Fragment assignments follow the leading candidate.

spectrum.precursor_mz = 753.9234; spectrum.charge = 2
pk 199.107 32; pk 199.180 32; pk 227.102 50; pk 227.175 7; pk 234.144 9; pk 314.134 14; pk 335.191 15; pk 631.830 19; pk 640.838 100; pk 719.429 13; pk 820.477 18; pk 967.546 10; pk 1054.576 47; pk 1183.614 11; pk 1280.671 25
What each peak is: 199.107 int. PE-CO, 199.180 a2, 227.102 int. PE, 227.175 b2, 234.144 y2, 314.134 int. PES, 335.191 y3, 631.830 y12-H2O²⁺, 640.838 y12²⁺, 719.429 y7, 820.477 y8, 967.546 y9, 1054.576 y10, 1183.614 y11, 1280.671 y12
Sequence: LLPESFTGTLITSK (prob. 0.99)
PTMs: none | Elemental formula: C69H115N15O22 | Monoisotopic mass: 1505.8341 Da | Error: -1.2 ppm | Intensity explained: 100% | Cleavages seen: 8 of 13 | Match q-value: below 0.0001 | Source protein: Outer-membrane porin D (oprQ, Q88R66) | Protein positions: 158-171 | Neutral mass: 1505.832 Da | Order not fixed by the main ion series: G8-I11, S13-K14

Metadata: The sample was taken from Pseudomonas putida KT2440. Sample details: strain: PaW85 (KT2440 isogenic); material: whole cells; genotype: truA deletion; medium: M9 glucose + casamino acids; time: mid-log phase. Enzyme used for proteolysis: trypsin. Mass spectrometer used: LTQ Orbitrap XL.